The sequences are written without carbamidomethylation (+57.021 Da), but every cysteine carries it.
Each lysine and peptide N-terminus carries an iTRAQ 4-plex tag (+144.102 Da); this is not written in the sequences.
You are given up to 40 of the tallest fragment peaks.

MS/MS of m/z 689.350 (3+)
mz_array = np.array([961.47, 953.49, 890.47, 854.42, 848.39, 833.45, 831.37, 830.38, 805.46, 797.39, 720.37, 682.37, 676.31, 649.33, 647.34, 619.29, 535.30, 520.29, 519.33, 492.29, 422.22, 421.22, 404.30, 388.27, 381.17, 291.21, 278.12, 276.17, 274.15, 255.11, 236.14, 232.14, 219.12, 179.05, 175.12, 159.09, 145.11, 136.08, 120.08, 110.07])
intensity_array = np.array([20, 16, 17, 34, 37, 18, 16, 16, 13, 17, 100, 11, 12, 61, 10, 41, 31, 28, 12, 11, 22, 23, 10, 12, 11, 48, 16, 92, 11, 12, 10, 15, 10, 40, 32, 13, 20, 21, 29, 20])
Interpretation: EFVEAIGNTLQTPMDTR, 99%
Modifications: only the fixed ones
Calculated monoisotopic mass: 2065.0272 Da
Backbone bonds with an ion: 12 of 16
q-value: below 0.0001
From protein: Tripartite motif-containing protein 14 (Trim14, Q8BVW3)
Residues: 212-228
Species: Mus musculus
Peak labels: y_1 (175.12), y_2 (276.17), y_5 (619.29), y_7 (848.39), y_8 (961.47), b_1 (274.15), b_2 (421.22), b_3 (520.29), b_4 (649.33), b_5 (720.37), b_6 (833.45), b_7 (890.47), y_7-H2O (830.38), y_7-NH3 (831.37), a_3 (492.29), a_6 (805.46), Imm-F (120.08), whole tag (145.11)

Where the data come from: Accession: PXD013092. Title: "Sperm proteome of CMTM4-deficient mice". In terms of species, the sample is from Mus musculus. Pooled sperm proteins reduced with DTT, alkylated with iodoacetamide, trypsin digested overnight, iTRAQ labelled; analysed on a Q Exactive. The proteins were cleaved with trypsin. The mass spectrometer used for acquisition was Q Exactive.